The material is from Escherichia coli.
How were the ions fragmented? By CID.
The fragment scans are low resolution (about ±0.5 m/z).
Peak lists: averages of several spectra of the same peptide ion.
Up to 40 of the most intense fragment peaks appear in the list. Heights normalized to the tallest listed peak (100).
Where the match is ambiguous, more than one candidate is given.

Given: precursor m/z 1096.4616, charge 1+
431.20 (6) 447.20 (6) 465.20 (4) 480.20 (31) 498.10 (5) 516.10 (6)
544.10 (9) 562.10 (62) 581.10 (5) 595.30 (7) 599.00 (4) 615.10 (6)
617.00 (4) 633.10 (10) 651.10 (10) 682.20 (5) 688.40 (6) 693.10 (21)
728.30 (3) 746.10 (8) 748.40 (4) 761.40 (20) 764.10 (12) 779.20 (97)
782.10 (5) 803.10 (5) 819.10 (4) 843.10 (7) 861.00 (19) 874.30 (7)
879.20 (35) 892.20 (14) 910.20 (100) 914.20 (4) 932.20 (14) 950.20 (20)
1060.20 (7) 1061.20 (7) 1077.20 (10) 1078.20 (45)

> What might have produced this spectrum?
GEMPSDFDAK, probability 0.99

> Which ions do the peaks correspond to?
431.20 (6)[unknown] 447.20 (6)[unknown] 465.20 (4)[unknown] 480.20 (31)[y4] 498.10 (5)[unknown] 516.10 (6)[unknown]
544.10 (9)[unknown] 562.10 (62)[unknown] 581.10 (5)[unknown] 595.30 (7)[unknown] 599.00 (4)[unknown] 615.10 (6)[unknown]
617.00 (4)[unknown] 633.10 (10)[unknown] 651.10 (10)[unknown] 682.20 (5)[unknown] 688.40 (6)[unknown] 693.10 (21)[unknown]
728.30 (3)[unknown] 746.10 (8)[b7-H2O] 748.40 (4)[unknown] 761.40 (20)[y7-H2O] 764.10 (12)[b7] 779.20 (97)[y7]
782.10 (5)[unknown] 803.10 (5)[unknown] 819.10 (4)[unknown] 843.10 (7)[unknown] 861.00 (19)[b8-H2O] 874.30 (7)[unknown]
879.20 (35)[b8] 892.20 (14)[y8-H2O] 910.20 (100)[y8] 914.20 (4)[unknown] 932.20 (14)[b9-H2O] 950.20 (20)[b9]
1060.20 (7)[unknown] 1061.20 (7)[unknown] 1077.20 (10)[unknown] 1078.20 (45)[p-H2O]